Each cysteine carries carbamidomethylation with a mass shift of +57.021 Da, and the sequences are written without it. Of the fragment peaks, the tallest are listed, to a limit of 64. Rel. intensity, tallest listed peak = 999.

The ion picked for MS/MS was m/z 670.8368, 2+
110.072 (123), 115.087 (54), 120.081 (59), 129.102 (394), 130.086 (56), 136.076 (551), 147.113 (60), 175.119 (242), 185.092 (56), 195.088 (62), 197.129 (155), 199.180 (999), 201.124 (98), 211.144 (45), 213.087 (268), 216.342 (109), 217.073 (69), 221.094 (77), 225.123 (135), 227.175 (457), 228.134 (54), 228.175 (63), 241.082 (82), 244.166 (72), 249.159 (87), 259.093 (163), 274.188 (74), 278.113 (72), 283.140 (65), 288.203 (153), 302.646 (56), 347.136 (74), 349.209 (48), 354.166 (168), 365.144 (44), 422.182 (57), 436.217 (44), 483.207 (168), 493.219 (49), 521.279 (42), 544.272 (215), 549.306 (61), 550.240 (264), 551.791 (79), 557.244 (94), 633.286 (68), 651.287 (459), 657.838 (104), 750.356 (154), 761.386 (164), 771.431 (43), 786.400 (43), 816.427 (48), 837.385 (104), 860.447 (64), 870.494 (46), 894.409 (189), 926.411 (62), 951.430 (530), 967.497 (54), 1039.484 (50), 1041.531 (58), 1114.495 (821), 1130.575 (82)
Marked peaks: a2 (199.180), y11 (1114.495), imm Y (136.076), y10 (951.430), y6 (651.287), b2 (227.175), y5 (550.240), y1 (175.119), y9 (894.409), y7 (750.356), y8 (837.385), internal VT (201.124), internal YG (221.094), internal YGG (278.113), y3 (422.182), y4 (493.219), internal YGGS (365.144)
Putative peptide: IIYGGSVTGASCR 0.99
Formula: C56H93N17O19S | Monoisotopic mass: 1339.6554 Da | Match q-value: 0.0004 | Source protein: Triosephosphate isomerase, cytosolic (LOC100842850, I1HC04)

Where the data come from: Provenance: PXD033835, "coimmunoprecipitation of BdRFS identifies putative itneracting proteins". The sample is from Brachypodium distachyon. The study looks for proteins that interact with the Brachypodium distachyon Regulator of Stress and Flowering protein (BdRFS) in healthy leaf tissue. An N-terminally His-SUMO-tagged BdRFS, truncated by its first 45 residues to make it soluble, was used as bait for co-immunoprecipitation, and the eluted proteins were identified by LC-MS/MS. The sample: material: leaf; health: healthy; extract: co-immunoprecipitation eluate, in-gel trypsin digest. Proteins were subjected to digestion with trypsin. Fragmentation by HCD; spectra measured on Q Exactive HF.